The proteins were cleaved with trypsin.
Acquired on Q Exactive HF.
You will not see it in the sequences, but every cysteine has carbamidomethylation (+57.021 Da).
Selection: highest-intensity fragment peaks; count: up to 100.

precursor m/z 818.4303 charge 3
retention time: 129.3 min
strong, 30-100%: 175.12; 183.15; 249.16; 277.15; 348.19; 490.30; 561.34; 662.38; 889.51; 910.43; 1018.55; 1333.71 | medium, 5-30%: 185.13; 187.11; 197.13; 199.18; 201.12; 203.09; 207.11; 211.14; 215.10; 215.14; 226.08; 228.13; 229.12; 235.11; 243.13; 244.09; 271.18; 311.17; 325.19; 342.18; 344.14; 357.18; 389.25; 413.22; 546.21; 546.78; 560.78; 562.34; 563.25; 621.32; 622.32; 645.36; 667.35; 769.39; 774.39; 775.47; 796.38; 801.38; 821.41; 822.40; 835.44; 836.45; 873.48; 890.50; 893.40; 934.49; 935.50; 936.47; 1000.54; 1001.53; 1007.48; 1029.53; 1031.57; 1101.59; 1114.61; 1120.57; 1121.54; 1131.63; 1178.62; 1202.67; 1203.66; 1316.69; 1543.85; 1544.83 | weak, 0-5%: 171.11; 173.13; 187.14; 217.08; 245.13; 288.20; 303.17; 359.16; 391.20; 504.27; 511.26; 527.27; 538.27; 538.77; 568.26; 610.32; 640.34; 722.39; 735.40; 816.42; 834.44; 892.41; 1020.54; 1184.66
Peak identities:
175.12: y1
288.20: y2
389.25: y3
490.30: y4
561.34: y5
662.38: y6
775.47: y7
889.51: y8
1018.55: y9
1131.63: y10
1202.67: y11
1333.71: y12
1543.85: y14
277.15: b2
348.19: b3
511.26: b4
667.35: b6
796.38: b7
910.43: b8
1007.48: b9
1120.57: b10
271.18: y2-NH3
645.36: y6-NH3
1000.54: y9-H2O
1001.53: y9-NH3
1114.61: y10-NH3
1184.66: y11-H2O
1316.69: y12-NH3
934.49: y17-H2O(2+)
892.41: b8-H2O
893.40: b8-NH3
249.16: a2
183.15: int PI-CO
185.13: int AI
187.14: int LT-CO
197.13: int LT-H2O
201.12: int VE-CO
203.09: int MA
207.11: int YA-CO
211.14: int PI
215.14: int LT
226.08: int EN-H2O
228.13: int NL
229.12: int VE
235.11: int YA
243.13: int IE
244.09: int EN
245.13: int IM
325.19: int NPI
342.18: int PIM
357.18: int IEN
391.20: int AYGV
413.22: int PIMA
Match: LYAYGVENPIMAIENLTATTLR
ID confidence: confident
PTMs: none | Monoisotopic mass: 2452.2672 Da | Precursor error: +0.8 ppm | Bond coverage: 19 of 21 | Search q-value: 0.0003 | Measured neutral mass: 2452.269 Da | Order not fixed by the main ion series: L1-Y2, G5-V6